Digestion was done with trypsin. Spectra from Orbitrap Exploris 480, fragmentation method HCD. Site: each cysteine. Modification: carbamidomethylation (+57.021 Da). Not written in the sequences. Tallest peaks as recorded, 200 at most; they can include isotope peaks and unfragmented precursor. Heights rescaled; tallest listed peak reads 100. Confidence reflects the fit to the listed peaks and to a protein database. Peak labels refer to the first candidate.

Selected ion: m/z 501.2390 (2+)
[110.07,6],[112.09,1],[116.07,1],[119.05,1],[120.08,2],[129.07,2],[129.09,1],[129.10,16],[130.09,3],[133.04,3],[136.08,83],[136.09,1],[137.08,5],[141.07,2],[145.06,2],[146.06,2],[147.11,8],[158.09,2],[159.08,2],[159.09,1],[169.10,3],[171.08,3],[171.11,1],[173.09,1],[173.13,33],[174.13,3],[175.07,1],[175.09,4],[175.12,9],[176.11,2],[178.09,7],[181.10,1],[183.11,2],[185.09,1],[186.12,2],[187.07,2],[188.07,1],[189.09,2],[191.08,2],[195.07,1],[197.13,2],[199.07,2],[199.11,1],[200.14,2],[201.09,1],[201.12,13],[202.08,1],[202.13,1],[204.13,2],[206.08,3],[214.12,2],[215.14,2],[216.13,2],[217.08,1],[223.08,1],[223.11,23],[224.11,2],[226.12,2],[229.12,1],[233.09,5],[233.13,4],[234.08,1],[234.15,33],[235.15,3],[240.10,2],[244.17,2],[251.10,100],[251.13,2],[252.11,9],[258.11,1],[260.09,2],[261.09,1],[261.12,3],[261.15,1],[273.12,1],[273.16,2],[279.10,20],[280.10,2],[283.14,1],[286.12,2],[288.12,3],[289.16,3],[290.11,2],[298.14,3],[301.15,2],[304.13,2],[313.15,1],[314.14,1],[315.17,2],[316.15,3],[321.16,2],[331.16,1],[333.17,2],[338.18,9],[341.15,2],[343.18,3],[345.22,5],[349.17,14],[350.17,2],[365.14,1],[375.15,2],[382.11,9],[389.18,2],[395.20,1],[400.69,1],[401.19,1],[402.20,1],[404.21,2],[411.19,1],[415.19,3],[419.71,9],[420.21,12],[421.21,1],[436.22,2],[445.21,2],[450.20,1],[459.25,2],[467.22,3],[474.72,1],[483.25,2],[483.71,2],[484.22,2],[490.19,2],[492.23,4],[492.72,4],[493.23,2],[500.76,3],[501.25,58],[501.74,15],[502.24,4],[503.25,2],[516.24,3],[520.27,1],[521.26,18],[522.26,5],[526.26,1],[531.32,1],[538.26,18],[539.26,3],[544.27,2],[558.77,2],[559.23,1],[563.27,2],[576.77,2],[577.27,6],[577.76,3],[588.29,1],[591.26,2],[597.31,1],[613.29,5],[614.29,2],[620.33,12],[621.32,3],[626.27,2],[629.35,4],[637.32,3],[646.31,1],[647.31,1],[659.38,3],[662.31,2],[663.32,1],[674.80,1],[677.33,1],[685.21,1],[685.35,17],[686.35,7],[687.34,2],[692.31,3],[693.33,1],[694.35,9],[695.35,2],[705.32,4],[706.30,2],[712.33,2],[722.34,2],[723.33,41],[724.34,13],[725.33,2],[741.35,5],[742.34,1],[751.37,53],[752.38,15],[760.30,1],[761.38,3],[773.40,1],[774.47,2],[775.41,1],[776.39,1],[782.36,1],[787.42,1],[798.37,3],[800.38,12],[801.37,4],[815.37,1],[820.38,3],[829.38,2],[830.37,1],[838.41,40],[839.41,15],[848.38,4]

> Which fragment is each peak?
{"175.12": "y1 +R", "338.18": "y2 +Y", "538.26": "y4 +AE", "694.35": "y6 +GV", "751.37": "y7 +G", "838.41": "y8 +S", "419.71": "y8^2+", "251.10": "b2 +YS", "365.14": "b4 +GG", "158.09": "y1-17", "321.16": "y2-17", "450.20": "y3-17", "261.12": "y4-17^2+", "677.33": "y6-17", "411.19": "y8-17^2+", "233.09": "b2-18", "290.11": "b3-18", "223.11": "a2", "492.23": "parent-18^2+", "492.72": "parent-17^2+", "145.06": "internal SG", "171.11": "internal VA", "173.09": "internal AE-28", "201.09": "internal AE", "202.08": "internal SGG", "214.12": "internal GGV", "301.15": "internal SGGV", "112.09": "immonium R-17", "136.08": "immonium Y", "137.08": "immonium Y iso1", "224.11": "a2 iso1", "252.11": "b2 iso1", "493.23": "parent-17^2+ iso1", "695.35": "y6 iso1", "752.38": "y7 iso1", "839.41": "y8 iso1"}

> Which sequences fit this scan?
YSGGVAEYR
Assignment confidence: very high, 99%
Other contenders: none found

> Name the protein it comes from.
GMP reductase 2 (Gmpr2, Q99L27), residues 278 to 286.

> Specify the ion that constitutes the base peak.
Ion b2 is the peak at m/z 251.10: the first 2 residues (YS), charge 1+.

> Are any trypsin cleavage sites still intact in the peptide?
No missed sites.

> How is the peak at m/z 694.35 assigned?
mz=694.35; ion=y6; description=the last 6 residues (GVAEYR), charge 1+